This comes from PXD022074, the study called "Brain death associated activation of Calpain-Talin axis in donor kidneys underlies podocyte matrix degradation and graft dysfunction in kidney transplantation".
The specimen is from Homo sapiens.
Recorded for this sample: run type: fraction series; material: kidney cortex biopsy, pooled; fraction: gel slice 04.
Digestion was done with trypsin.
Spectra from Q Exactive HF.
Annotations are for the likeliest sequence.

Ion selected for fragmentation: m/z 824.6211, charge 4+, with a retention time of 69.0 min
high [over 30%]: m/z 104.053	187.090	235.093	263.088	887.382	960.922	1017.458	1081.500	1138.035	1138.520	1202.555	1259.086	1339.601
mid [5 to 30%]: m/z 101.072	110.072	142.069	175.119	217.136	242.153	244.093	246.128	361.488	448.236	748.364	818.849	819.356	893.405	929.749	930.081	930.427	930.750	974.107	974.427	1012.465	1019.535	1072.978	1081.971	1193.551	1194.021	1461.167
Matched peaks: 175.119 = y1 +R; 448.236 = y4 +MAA; 748.364 = y6 +NW; 818.849 = y13++; 887.382 = y14++ +H; 960.922 = y15++ +F; 1017.458 = y16++ +L; 1081.500 = y17++ +Q; 1138.035 = y18++ +L; 1202.555 = y19++ +E; 1259.086 = y20++ +L; 974.107 = y23+++ +DQC(cam); 263.088 = b2 +MM; 930.427 = y8-H2O; 1072.978 = y17-NH3++; 1193.551 = y19-H2O++; 1194.021 = y19-NH3++; 235.093 = a2; 244.093 = DQ internal; 101.072 = immonium Q; 104.053 = immonium M; 110.072 = immonium H; 819.356 = y13++ 13C
Proposed peptide: MMLDQC(cam)LELQLFHRDC(cam)EQAENWMAAR 0.99
Calculated mass: 3294.4501 Da; Protein: Spectrin alpha chain, non-erythrocytic 1 (SPTAN1, Q13813); Location: 1439-1464; Species: Homo sapiens; Observed mass: 3294.455 Da